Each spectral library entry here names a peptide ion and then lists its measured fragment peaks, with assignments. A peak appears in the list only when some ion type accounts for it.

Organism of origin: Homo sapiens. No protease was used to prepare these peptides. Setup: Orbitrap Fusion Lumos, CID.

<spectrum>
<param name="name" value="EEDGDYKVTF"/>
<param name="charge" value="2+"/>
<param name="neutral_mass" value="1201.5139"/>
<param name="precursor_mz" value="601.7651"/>
<moz>241.082 267.134 288.082 356.107 494.297 510.219 519.224 528.157 546.167 657.361 691.220 772.388 819.316 829.407 918.384 936.396 944.436 1019.432 1037.441</moz>
<intensity>59 550 70 65 299 561 144 347 65 327 210 71 70 107 881 223 186 999 325</intensity>
<label>"b2-H2O" "y2" "DGD internal" "b3-H2O" "y4" "b9-H2O²⁺" "b9²⁺" "b5-H2O" "b5" "y5" "b6-H2O" "y6" "b7-H2O" "y7" "b8-H2O" "b8" "y8" "b9-H2O" "b9"</label>
</spectrum>
Confidence in the match: 99%

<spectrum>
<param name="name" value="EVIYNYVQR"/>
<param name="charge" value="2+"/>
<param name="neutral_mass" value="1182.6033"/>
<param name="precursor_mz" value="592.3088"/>
<moz>303.177 324.192 402.246 478.254 487.255 565.310 679.354 764.364 842.415 955.509</moz>
<intensity>266 257 390 501 302 529 787 388 999 368</intensity>
<label>"y2" "b3-H2O" "y3" "y7²⁺" "b4-H2O" "y4" "y5" "b6-H2O" "y6" "y7"</label>
</spectrum>
Confidence in the match: 99%

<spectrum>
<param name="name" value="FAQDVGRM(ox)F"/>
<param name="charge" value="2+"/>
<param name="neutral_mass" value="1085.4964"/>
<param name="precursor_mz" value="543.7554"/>
<moz>191.118 219.113 313.121 347.171 425.697 434.702 452.702 461.216 462.198 469.222 511.756 526.244 561.267 625.313 740.340 774.390 868.398 921.419</moz>
<intensity>50 62 70 113 329 293 58 263 216 77 200 999 260 292 462 144 155 37</intensity>
<label>"a2" "b2" "y2" "b3" "y7-H2O²⁺" "y7²⁺" "b8-NH3²⁺" "b8²⁺" "b4" "y3" "precursor-CH4SO²⁺" "y4" "b5" "y5" "y6" "b7" "y7" "b8"</label>
</spectrum>
Confidence in the match: 99%